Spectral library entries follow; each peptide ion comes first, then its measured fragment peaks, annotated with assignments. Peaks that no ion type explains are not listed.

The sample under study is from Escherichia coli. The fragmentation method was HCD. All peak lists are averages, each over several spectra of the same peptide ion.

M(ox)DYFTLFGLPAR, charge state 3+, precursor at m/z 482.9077
169.098 6 int(PA)
171.113 7 int(GL)
175.120 27 y_1
183.150 9 int(LP-CO)
187.145 8 int(TL-CO)
197.129 9 int(TL-H2O)
211.145 7 int(LP)
215.139 17 int(TL)
231.115 6 int(FT-H2O)
233.165 4 int(LF-CO)
249.124 6 int(FT)
261.161 3 int(LF)
279.099 10 int(DY)
283.144 18 int(YF-CO)
311.140 10 int(YF)
326.181 26 y_3-NH3
343.210 46 y_3
394.178 10 int(YFT-H2O)
412.188 6 int(YFT)
456.294 11 y_4
509.206 9 b_4-CH4SO
513.316 70 y_5
660.385 100 y_6
773.470 55 y_7
874.518 87 y_8
1021.586 43 y_9
1184.653 18 y_10
1299.674 12 y_11
Confidence in the match: confident, 99%

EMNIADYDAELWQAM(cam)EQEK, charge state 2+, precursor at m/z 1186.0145
233.095 14 a_2
243.080 21 b_2-H2O
258.145 8 y_2-H2O
261.090 26 b_2
276.155 12 y_2
299.171 5 int(NIA)
357.122 73 b_3-H2O
359.174 5 int(MNI)
375.133 100 b_3
404.212 6 y_3
414.197 9 int(NIAD)
430.211 3 int(MNIA)
446.169 4 int(M(cam)EQ)
460.222 21 a_4
470.207 29 b_4-H2O
479.178 4 int(YDAE)
488.217 24 b_4
515.246 7 y_4-H2O
531.260 5 a_5
533.257 16 y_4
541.241 12 b_5-H2O
542.232 8 b_5-NH3
543.243 5 b_5-NH3 13C
559.254 12 b_5
656.269 8 b_6-H2O
657.258 4 b_6-NH3
674.281 10 b_6
819.338 3 b_7-H2O
820.321 6 b_7-NH3
837.344 6 b_7
952.374 5 b_8
1023.407 4 b_9
1152.450 6 b_10
Confidence in the match: confident, 99%

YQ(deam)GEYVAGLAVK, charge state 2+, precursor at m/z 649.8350
102.055 4 imm. E
129.102 19 y_1-H2O
130.087 8 y_1-NH3
136.076 100 imm. Y
147.113 13 y_1
228.134 4 int(VAG)
246.181 4 y_2
265.118 39 a_2
275.103 3 b_2-H2O
293.112 15 b_2
313.188 5 int(AGLA)
317.218 7 y_3
350.134 9 b_3
430.304 2 y_4
449.201 3 int(GEYV)
461.166 3 b_4-H2O
487.325 11 y_5
558.362 16 y_6
657.430 11 y_7
820.493 12 y_8
949.530 2 y_9
1006.557 29 y_10
1117.587 3 y_11-H2O
1135.601 3 y_11
Confidence in the match: confident, 99%

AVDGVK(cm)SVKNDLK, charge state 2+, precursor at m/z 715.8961
129.102 77 y_1-H2O
130.086 18 y_1-NH3
143.118 51 a_2
147.113 55 y_1
171.113 27 b_2
215.103 6 int(VD)
242.187 8 y_2-H2O
258.145 4 a_3
260.197 100 y_2
286.141 10 b_3
343.161 45 b_4
375.223 34 y_3
414.234 19 a_5
442.230 10 b_5
472.239 5 y_4-NH3
495.285 13 y_8++
544.821 3 y_9++
564.325 7 y_10-H2O++
573.329 54 y_10++
586.299 10 b_11++
600.338 4 y_5-NH3
621.838 6 y_11-H2O++
630.843 47 y_11++
680.377 11 y_12++
697.354 7 b_7-H2O
706.894 33 p-H2O++
786.436 6 y_7-NH3
971.548 5 y_8-H2O
989.563 38 y_8
1038.559 4 b_10-H2O
1056.565 17 b_10
1145.644 9 y_10
1153.582 7 b_11-H2O
1171.593 40 b_11
1260.682 20 y_11
1261.669 7 y_11 13C
1284.670 6 b_12
Confidence in the match: confident, 99%